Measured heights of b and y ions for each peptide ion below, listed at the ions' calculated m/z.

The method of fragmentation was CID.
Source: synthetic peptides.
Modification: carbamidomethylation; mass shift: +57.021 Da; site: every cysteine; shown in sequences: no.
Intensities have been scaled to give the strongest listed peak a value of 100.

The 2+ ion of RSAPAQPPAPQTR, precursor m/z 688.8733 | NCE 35
244.140 5.3 b2+, 276.167 3.1 y2+, 306.167 0.5 b6++, 315.178 7.8 b3+, 335.188 0.6 y6++, 354.693 0.3 b7++,
383.714 1.4 y7++, 404.225 0.4 y3+, 412.230 0.2 b4+, 438.738 2.2 b9++, 483.262 14.9 y9++, 483.267 14.9 b5+,
487.264 0.3 b10++, 501.278 18.5 y4+, 531.788 4.1 y10++, 551.294 1.1 b11++, 567.307 3.5 y11++, 572.315 2.2 y5+,
601.817 1.4 b12++, 610.823 8.6 y12++, 611.326 100.0 b6+, 669.368 7.9 y6+, 708.379 6.1 b7+, 766.421 79.4 y7+,
805.432 3.3 b8+, 876.469 68.9 b9+, 894.479 5.6 y8+, 965.516 6.6 y9+, 973.521 1.6 b10+, 1062.569 22.4 y10+,
1101.580 8.5 b11+, 1133.606 16.8 y11+, 1202.628 19.3 b12+, 1220.638 29.6 y12+

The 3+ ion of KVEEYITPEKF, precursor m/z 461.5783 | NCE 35
147.594 0.1 y2++, 166.086 6.1 y1+, 179.110 0.1 b3++, 212.116 0.2 y3++, 228.171 0.4 b2+, 260.642 34.0 y4++,
294.181 1.3 y2+, 311.166 40.7 y5++, 325.163 0.9 b5++, 357.213 1.1 b3+, 367.708 17.2 y6++, 381.705 15.3 b6++,
423.224 13.4 y3+, 432.229 96.8 b7++, 449.239 2.0 y7++, 486.256 2.5 b4+, 513.761 0.6 y8++, 520.277 100.0 y4+,
578.282 0.7 y9++, 609.324 13.7 b10++, 621.324 44.5 y5+, 649.319 32.2 b5+, 734.408 2.1 y6+, 762.403 31.1 b6+,
863.451 11.8 b7+, 897.472 0.1 y7+, 960.504 0.1 b8+, 1089.546 0.2 b9+

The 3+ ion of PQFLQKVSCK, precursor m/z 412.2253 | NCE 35
147.113 3.3 y1+, 154.075 0.3 y2++, 197.591 1.0 y3++, 226.119 38.3 b2+, 247.126 9.9 y4++, 307.143 5.4 y2+,
311.173 15.6 y5++, 373.187 20.5 b3+, 375.202 7.7 y6++, 394.175 64.6 y3+, 421.250 6.2 b7++, 431.744 10.7 y7++,
464.766 2.5 b8++, 486.271 33.4 b4+, 493.244 81.3 y4+, 505.279 100.0 y8++, 544.781 2.8 b9++, 569.308 44.1 y9++,
614.330 22.7 b5+, 621.339 23.2 y5+, 742.425 9.4 b6+, 749.397 4.3 y6+, 841.493 0.5 b7+, 862.482 0.8 y7+,
928.525 0.5 b8+

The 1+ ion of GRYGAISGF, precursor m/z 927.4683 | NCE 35
310.140 10.5 y3+, 377.193 28.5 b3+, 423.224 8.4 y4+, 434.215 10.6 b4+, 494.261 1.1 y5+, 505.252 5.1 b5+,
618.336 23.8 b6+, 705.368 21.7 b7+, 714.346 9.7 y7+, 762.389 100.0 b8+, 870.447 7.6 y8+

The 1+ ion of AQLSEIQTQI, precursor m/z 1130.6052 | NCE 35
313.187 0.2 b3+, 361.208 2.0 y3+, 400.219 1.1 b4+, 489.267 14.3 y4+, 529.262 8.9 b5+, 602.351 10.9 y5+,
642.346 31.0 b6+, 731.393 2.0 y6+, 770.404 37.2 b7+, 818.425 7.6 y7+, 871.452 54.9 b8+, 931.509 10.1 y8+,
999.511 100.0 b9+, 1059.568 0.9 y9+